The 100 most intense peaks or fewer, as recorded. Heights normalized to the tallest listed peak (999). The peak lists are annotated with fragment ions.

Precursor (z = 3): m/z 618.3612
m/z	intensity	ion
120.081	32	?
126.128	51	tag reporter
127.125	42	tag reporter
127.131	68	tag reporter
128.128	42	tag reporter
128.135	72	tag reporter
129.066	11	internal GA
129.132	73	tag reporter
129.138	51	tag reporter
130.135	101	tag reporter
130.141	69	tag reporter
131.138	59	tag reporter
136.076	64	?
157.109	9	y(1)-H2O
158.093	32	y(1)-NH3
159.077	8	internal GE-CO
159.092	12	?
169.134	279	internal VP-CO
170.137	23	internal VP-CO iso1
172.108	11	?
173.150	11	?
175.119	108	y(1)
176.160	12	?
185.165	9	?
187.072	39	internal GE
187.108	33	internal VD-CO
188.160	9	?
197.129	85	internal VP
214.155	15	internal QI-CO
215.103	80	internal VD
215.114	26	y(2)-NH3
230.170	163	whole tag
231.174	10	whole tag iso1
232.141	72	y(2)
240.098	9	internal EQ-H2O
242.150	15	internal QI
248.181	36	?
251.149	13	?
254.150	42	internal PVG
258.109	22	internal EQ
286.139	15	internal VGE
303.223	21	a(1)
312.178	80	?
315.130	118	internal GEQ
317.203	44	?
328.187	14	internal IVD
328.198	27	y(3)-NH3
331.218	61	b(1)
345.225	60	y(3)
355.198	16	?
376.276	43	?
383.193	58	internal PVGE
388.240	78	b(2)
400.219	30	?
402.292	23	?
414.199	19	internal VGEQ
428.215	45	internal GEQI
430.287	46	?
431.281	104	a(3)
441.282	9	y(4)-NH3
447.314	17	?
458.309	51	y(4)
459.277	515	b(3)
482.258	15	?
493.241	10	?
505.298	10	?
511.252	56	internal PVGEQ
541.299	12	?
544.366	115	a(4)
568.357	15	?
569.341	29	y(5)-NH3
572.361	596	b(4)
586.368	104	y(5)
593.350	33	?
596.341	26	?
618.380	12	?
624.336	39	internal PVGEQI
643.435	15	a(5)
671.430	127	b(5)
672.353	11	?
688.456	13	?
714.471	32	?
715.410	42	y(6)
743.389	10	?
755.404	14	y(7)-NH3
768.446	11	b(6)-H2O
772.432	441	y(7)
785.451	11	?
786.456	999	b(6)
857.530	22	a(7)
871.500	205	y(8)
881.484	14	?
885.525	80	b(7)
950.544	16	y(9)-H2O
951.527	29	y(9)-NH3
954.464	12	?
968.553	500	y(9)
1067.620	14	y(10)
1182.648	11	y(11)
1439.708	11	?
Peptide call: (tmt)-TGAIVDVPVGEQILGR (confidence 99%)
PTMs: a TMT 6/10/11-plex tag on the N-terminus
Error: -0.2 ppm
Matched intensity: 89%
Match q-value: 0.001

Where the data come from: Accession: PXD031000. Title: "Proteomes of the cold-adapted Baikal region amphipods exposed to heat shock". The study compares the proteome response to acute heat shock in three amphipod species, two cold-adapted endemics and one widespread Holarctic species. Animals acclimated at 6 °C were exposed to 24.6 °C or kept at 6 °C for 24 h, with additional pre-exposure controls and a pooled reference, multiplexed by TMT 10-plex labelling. Sample conditions: organism: Eulimnogammarus verrucosus; material: whole body; mixed conditions: heat shock (24.6 °C, 24 h), control 6 °C before and after exposition, pooled reference. Digestion protease: trypsin. Recorded on Q Exactive. Where isotope peaks gave a fragment's charge, it was converted to its singly charged m/z.